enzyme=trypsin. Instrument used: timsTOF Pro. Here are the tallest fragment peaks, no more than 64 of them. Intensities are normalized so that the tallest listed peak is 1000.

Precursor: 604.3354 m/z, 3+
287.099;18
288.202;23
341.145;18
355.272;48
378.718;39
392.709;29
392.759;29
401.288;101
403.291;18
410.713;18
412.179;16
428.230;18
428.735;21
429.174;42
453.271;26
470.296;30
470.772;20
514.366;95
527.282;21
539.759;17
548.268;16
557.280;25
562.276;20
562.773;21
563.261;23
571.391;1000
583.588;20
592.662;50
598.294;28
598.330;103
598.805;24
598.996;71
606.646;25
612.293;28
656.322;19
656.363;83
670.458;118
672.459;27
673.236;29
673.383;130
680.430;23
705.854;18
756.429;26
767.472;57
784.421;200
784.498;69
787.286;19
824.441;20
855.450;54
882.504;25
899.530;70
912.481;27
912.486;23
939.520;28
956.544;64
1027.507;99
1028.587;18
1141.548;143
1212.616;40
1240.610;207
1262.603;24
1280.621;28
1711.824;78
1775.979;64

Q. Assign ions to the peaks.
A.
571.391	y5
1240.610	b12
784.421	b7
1141.548	b11
670.458	y6
598.330	p-H2O^3+
401.288	y3
1027.507	b10
514.366	y4
656.363	b6
899.530	y8
784.498	y7
956.544	y9
767.472	y7-NH3
855.450	b8
355.272	b3
1212.616	a12
470.296	b4
392.709	b7^2+
392.759	y7^2+
939.520	y9-NH3
612.293	b12-NH3^2+
1280.621	b13-NH3
912.481	b9
453.271	b4-NH3
882.504	y8-NH3
288.202	y2
562.773	b11-NH3^2+
562.276	b11-H2O^2+
705.854	b14^2+
428.230	b8^2+
287.099	int(GDN)

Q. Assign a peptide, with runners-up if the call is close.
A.
1. KLLDEGQAGDNVGLLLR: 99%